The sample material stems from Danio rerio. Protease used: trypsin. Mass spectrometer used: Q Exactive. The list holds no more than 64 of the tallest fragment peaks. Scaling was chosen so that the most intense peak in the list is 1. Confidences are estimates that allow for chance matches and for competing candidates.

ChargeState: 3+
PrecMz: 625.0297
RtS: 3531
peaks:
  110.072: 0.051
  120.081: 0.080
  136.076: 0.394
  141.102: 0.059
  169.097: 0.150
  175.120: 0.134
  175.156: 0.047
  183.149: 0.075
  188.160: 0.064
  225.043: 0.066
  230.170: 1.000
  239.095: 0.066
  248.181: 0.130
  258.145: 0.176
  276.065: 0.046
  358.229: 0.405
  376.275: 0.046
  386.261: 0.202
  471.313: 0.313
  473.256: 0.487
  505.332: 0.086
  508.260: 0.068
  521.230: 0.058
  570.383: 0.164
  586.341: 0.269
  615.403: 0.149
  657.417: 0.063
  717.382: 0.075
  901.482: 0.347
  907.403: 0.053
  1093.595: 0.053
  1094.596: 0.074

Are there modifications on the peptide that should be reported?
Yes. Reportable: a TMT 6/10/11-plex tag on the N-terminus and a TMT 6/10/11-plex tag on K10.

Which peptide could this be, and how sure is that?
(tmt)-QIVSEDPLFK(tmt)PAA - almost certain

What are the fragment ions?
120.081 immonium F, 230.170 whole tag, 258.145 y3+, 358.229 b1+, 471.313 b2+, 570.383 b3+, 615.403 y4+, 657.417 b4+, 901.482 b6+, 1094.596 b8-NH3+
Looks chimeric with: (tmt)-GADIMYSGTIDC(cam)WR [z=3] - 175.120 y1+, 473.256 b3+, 521.230 y3+, 586.341 b4+, 717.382 b5+